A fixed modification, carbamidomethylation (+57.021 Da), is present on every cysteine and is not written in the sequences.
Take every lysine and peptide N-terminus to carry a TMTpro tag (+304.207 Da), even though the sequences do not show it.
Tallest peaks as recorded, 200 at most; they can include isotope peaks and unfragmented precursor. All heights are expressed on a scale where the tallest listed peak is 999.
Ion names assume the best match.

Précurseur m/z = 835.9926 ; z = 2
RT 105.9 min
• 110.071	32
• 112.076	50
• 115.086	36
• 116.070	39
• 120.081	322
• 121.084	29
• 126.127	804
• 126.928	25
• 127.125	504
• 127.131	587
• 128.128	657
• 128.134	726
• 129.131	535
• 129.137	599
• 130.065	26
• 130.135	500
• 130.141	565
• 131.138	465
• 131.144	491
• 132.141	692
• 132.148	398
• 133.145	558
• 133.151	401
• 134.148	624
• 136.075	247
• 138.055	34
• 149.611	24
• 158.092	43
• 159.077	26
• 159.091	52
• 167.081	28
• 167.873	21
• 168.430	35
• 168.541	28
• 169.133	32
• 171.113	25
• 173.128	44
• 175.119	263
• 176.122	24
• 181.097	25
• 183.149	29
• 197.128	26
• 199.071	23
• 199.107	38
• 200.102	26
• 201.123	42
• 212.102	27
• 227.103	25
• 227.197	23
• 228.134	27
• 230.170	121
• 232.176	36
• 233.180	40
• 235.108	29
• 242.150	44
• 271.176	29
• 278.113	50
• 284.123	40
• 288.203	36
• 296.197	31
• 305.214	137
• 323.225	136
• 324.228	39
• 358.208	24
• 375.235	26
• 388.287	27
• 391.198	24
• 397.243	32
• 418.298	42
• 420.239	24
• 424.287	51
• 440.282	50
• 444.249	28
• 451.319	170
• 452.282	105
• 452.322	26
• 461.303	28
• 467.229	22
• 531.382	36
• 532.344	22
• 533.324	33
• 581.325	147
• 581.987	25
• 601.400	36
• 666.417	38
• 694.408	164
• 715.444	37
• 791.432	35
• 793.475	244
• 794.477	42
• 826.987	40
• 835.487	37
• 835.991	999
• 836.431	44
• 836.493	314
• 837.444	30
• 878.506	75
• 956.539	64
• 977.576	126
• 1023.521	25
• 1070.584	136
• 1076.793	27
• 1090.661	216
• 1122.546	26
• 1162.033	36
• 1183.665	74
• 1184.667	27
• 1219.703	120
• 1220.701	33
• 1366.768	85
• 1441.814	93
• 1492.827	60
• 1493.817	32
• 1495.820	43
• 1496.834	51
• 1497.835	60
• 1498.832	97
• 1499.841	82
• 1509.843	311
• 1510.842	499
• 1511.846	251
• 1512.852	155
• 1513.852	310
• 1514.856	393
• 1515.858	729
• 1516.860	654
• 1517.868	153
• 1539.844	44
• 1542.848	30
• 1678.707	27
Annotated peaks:
835.991	parent^2
126.127	reporter
128.134	reporter
132.141	reporter
128.128	reporter
134.148	reporter
129.137	reporter
127.131	reporter
130.141	reporter
133.145	reporter
129.131	reporter
127.125	reporter
130.135	reporter
131.144	reporter
131.138	reporter
133.151	reporter
132.148	reporter
120.081	immonium F
836.493	parent^2 iso1
175.119	y1
136.075	immonium Y
793.475	b4
1090.661	y9
694.408	b3
581.325	b2
305.214	cleaved tag
1070.584	b6
977.576	y8
1219.703	y10
452.282	b1
878.506	y7
1183.665	b7
956.539	b5
424.287	a1
158.092	y1-NH3
794.477	b4 iso1
826.987	parent-H2O^2
666.417	a3
715.444	y6
601.400	y5
288.203	y2
1220.701	y10 iso1
121.084	immonium F iso1
271.176	y2-NH3
1184.667	b7 iso1
375.235	y3
176.122	y1 iso1
358.208	y3-NH3
391.198	internal YNL
Best match: FEIVYNLLSLR (99%)
PTMs: only the fixed ones
Chemical formula: C73[13C]7H128N16[15N]2O20
Monoisotopic mass: 1669.9728 Da
Explained intensity: 68%
Bonds covered: 10 of 10
Protein match: NADH dehydrogenase [ubiquinone] iron-sulfur protein 3, mitochondrial (NDUFS3, O75489)
Protein positions: 126-136
Protein's organism: Homo sapiens
Neutral mass: 1669.971 Da
Order not shown by the fragments: none

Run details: The sample under study is from Homo sapiens. For digestion, trypsin was used. The instrument was Orbitrap Exploris 480, and the fragmentation method was HCD.